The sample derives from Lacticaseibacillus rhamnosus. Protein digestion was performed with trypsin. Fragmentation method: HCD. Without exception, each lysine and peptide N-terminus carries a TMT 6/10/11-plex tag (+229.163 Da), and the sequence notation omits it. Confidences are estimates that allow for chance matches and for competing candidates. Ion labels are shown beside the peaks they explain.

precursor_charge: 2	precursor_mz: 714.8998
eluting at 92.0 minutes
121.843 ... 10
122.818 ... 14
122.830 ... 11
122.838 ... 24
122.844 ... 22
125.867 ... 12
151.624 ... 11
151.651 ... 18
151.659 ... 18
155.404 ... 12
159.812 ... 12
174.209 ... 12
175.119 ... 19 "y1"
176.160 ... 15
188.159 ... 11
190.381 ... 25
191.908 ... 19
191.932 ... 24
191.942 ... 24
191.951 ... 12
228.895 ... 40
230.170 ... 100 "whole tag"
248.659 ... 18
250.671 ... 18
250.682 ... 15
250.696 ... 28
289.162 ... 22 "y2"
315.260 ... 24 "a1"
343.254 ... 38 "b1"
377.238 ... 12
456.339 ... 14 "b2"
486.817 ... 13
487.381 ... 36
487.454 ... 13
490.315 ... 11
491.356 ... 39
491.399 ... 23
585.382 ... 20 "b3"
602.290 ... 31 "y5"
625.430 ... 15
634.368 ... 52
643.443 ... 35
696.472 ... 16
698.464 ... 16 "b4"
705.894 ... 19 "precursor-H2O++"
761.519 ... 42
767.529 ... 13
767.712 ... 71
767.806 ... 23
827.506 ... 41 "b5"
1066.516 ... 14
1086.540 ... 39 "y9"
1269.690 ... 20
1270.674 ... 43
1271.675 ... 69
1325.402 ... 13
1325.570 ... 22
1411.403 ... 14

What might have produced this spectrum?
IIEIEPSENR (0.99)

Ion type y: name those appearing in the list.
y1, y2, y5 and y9.

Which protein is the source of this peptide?
30S ribosomal protein S1 (CYJ91_02345, A0AAP8J2P2), residues 167 to 176 (not unique: other genes encoding it, 1).

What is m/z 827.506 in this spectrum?
You are looking at b5 at m/z 827.506, which corresponds to the first 5 residues (IIEIE), charge 1+.

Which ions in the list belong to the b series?
b1, b2, b3, b4 and b5.